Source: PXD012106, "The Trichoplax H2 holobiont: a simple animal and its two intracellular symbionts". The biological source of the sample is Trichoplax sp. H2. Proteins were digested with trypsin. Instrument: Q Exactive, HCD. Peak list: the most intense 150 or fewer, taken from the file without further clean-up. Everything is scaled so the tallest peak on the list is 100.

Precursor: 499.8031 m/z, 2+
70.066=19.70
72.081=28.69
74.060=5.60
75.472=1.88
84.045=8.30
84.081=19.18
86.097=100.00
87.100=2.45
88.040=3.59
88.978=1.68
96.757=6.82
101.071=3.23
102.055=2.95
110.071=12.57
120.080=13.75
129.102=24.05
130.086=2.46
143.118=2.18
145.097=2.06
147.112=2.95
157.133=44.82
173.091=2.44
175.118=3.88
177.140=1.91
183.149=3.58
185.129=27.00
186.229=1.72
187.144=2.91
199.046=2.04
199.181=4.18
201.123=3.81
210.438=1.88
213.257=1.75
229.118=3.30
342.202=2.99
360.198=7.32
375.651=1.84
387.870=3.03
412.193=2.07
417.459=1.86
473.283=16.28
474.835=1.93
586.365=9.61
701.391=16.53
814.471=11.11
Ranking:
1. AIIDILANR 0.99
PTMs: none; Elemental formula: C44H79N13O13; Theoretical neutral mass: 997.5920 Da; Precursor mass error: -0.4 ppm; Share of listed intensity explained: 57%; Cleavages seen: 6 of 8; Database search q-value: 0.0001; From protein: Annexin (TRIADDRAFT_57118, B3S0N9); Location: 43-51; Measured neutral mass: 997.592 Da
Ion assignments:
- 86.097: imm L/I
- 87.100: imm L/I iso1
- 88.040: imm D
- 157.133: a2
- 175.118: y1
- 185.129: b2
- 201.123: internal ID-CO
- 229.118: internal ID
- 342.202: y6-H2O(2+)
- 360.198: y3
- 473.283: y4
- 586.365: y5
- 701.391: y6
- 814.471: y7